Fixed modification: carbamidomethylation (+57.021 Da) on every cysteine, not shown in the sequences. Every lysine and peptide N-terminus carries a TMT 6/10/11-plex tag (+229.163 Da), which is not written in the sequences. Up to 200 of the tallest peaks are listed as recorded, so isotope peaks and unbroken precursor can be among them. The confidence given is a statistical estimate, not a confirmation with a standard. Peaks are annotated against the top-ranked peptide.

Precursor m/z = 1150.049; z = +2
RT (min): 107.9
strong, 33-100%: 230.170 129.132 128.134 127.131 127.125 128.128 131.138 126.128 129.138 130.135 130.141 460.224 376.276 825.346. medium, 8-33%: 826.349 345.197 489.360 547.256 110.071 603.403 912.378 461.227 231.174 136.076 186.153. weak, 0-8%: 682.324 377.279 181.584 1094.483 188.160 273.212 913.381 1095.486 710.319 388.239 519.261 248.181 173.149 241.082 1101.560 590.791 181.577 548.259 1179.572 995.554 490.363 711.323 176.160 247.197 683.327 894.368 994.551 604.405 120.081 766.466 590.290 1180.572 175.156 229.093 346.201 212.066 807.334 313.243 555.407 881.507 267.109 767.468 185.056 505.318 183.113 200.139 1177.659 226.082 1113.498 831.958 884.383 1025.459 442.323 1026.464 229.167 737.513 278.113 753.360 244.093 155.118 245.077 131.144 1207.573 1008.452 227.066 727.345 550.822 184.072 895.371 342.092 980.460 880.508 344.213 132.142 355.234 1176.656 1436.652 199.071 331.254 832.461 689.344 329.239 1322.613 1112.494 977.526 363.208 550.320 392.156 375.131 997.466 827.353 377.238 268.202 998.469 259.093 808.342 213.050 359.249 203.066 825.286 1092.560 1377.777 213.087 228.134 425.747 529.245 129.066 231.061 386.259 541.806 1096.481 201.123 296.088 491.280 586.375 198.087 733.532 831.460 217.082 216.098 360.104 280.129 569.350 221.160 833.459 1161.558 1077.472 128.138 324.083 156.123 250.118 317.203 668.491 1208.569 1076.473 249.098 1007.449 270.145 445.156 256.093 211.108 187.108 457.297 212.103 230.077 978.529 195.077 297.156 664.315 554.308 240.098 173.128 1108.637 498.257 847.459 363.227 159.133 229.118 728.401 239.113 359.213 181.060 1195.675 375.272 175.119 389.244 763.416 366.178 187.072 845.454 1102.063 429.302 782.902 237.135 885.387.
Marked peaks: 376.276 is y1 +K; 489.360 is y2 +L; 603.403 is y3 +N; 766.466 is y4 +Y; 880.508 is y5 +N; 994.551 is y6 +N; 345.197 is b1 +D; 460.224 is b2 +D; 547.256 is b3 +S; 710.319 is b4 +Y; 825.346 is b5 +D; 912.378 is b6 +S; 1025.459 is b7 +L; 359.249 is y1-17; 586.375 is y3-17; 977.526 is y6-17; 1176.656 is y8-98; 529.245 is b3-18; 807.334 is b5-18; 894.368 is b6-18; 1007.449 is b7-18; 1094.483 is b8-98; 1207.573 is b9-98; 317.203 is a1; 519.261 is a3; 682.324 is a4; 884.383 is a6; 997.466 is a7; 173.128 is SL-28 internal; 183.113 is SL-18 internal; 185.056 is DS-18 internal; 200.139 is IN-28 internal; 201.123 is SL internal; 203.066 is DS internal; 228.134 is IN internal; 229.093 is NN internal; 250.118 is NY-28 internal; 278.113 is NY internal; 392.156 is NNY internal; 136.076 is immonium Y; 230.170 is whole tag; 126.128 is reporter; 127.125 is reporter; 127.131 is reporter; 128.128 is reporter; 128.134 is reporter; 128.138 is reporter; 129.132 is reporter; 129.138 is reporter; 130.135 is reporter; 130.141 is reporter; 131.138 is reporter; 131.144 is reporter; 132.142 is reporter isotope; 231.174 is whole tag isotope; 346.201 is b1 isotope; 377.279 is y1 isotope; 461.227 is b2 isotope; 490.363 is y2 isotope; 548.259 is b3 isotope; 604.405 is y3 isotope; 683.327 is a4 isotope; 711.323 is b4 isotope; 767.468 is y4 isotope; 808.342 is b5-18 isotope; 826.349 is b5 isotope; 827.353 is b5 2nd isotope; 885.387 is a6 isotope; 895.371 is b6-18 isotope; 913.381 is b6 isotope; 978.529 is y6-17 isotope; 995.554 is y6 isotope; 998.469 is a7 isotope; 1026.464 is b7 isotope; 1095.486 is b8-98 isotope; 1096.481 is b8-98 2nd isotope; 1177.659 is y8-98 isotope; 1208.569 is b9-98 isotope
Proposed peptide: DDSYDSLS(+79.97)INNYNLK
Probability: 99%
Next best: none
Monoisotopic mass: 2298.0823 Da
Intensity explained: 79%
Bond coverage: 13 of 14
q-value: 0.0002
Precursor neutral mass: 2298.083 Da
Order not shown by the fragments: S8-I9

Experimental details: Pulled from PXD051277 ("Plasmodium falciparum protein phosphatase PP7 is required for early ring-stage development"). organism=Plasmodium falciparum 3D7. Conditions of this sample: strain: 3D7 DiCre PP7-HA:loxP; material: schizonts (saponin-lysed parasite pellet); medium: RPMI 1640 with Albumax II in human erythrocytes; extract: SMOAC phosphopeptide enrichment, basic reversed-phase fractionation; tmt channels: vehicle (DMSO) vs rapamycin-induced PP7 disruption, 5 each; fraction: fraction 4. Digestion enzyme: trypsin. Instrument = Orbitrap Eclipse; fragmentation = HCD.